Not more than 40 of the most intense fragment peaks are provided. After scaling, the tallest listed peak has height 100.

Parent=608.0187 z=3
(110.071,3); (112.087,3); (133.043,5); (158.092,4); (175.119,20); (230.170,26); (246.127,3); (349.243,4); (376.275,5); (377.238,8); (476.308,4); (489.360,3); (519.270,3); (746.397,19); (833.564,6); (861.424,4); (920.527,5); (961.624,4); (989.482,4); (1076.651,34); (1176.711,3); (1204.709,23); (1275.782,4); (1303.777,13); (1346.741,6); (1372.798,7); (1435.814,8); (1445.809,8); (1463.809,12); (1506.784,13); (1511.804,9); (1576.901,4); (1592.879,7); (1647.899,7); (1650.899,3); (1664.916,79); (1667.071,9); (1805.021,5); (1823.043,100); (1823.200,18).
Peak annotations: 1076.65 -> b5, 230.17 -> whole tag, 1204.71 -> b6, 175.12 -> y1, 746.40 -> y6, 1303.78 -> b7, 1463.81 -> b8, 1435.81 -> a8, 1445.81 -> y10, 377.24 -> b1, 1346.74 -> y9, 833.56 -> b3, 133.04 -> imm. C(cam), 961.62 -> b4, 1576.90 -> b9, 989.48 -> y8, 861.42 -> y7, 158.09 -> y1-NH3, 476.31 -> b2, 1275.78 -> a7, 349.24 -> a1, 519.27 -> y4, 112.09 -> imm. R-NH3, 1176.71 -> a6
Candidate: [+229.1629]-FVK[+229.1629]QDQVC[+57.0215]IAR
ID confidence: confident, 99%
Chemical formula: C75[13C]8H138N20[15N]2O21S | Calculated mass: 1821.0337 Da | Bonds covered: 10 of 10 | Precursor neutral mass: 1821.034 Da | Order taken from the database: none

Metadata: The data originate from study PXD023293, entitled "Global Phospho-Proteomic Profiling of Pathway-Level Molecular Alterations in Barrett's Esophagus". Source organism: Homo sapiens. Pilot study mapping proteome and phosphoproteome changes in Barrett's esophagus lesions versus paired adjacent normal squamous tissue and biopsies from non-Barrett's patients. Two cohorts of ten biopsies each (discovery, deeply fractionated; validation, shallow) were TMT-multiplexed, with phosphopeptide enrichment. Recorded for this sample: material: esophageal biopsy; multiplexed: Barrett's esophagus, paired adjacent normal and non-Barrett's control biopsies. Protein digestion was performed with trypsin. MS/MS acquired on Q Exactive HF-X. Fragments with a clear isotope pattern were recalculated as singly charged ions.